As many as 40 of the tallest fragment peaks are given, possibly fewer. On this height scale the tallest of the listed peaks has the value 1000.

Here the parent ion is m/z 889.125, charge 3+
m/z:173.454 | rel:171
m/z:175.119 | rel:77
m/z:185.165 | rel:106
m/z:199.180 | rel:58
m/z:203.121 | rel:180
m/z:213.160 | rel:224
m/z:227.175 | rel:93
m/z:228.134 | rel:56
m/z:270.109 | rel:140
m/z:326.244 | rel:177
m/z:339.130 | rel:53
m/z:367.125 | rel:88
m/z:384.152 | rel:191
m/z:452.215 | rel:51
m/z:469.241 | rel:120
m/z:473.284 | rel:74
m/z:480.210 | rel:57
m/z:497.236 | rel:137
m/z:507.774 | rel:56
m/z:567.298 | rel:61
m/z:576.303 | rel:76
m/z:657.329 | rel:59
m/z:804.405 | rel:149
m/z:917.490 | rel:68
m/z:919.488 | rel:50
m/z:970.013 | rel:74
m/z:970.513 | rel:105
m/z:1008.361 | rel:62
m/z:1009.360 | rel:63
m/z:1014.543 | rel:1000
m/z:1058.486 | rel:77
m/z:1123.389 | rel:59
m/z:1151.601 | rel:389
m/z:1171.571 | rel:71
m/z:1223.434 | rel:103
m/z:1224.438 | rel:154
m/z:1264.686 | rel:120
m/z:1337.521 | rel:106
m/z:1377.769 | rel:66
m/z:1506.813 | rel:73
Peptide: VMPGDNITMTVELIHPIAMEQGLR
Estimated confidence: 90%
Modified residues: none
Theoretical neutral mass: 2664.3438 Da
Intensity explained: 65%
Organism: Fusobacterium nucleatum
Observed mass: 2664.353 Da
Specificity: one end was not made by the enzyme
Ion assignments:
175.119 y1
199.180 LI-CO internal
203.121 a2
227.175 LI internal
228.134 NI internal
270.109 PGD internal
384.152 PGDN internal
473.284 y4
497.236 PGDNI internal
507.774 y9²⁺
567.298 y10-H2O²⁺
576.303 y10²⁺
804.405 y7
917.490 y8
919.488 y16²⁺
970.013 y17²⁺
970.513 y17²⁺ M+1
1014.543 y9
1151.601 y10
1264.686 y11
1377.769 y12
1506.813 y13

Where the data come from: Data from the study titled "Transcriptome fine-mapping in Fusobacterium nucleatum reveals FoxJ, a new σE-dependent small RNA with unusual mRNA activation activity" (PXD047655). The sample was obtained from Fusobacterium nucleatum subsp. nucleatum ATCC 23726. Experimental condition: strain: ATCC 23726; material: cells; genome: NZ_CP028109.1. Protein digestion was performed with trypsin. The peptide ions were fragmented by HCD; the mass spectrometer was Orbitrap Fusion.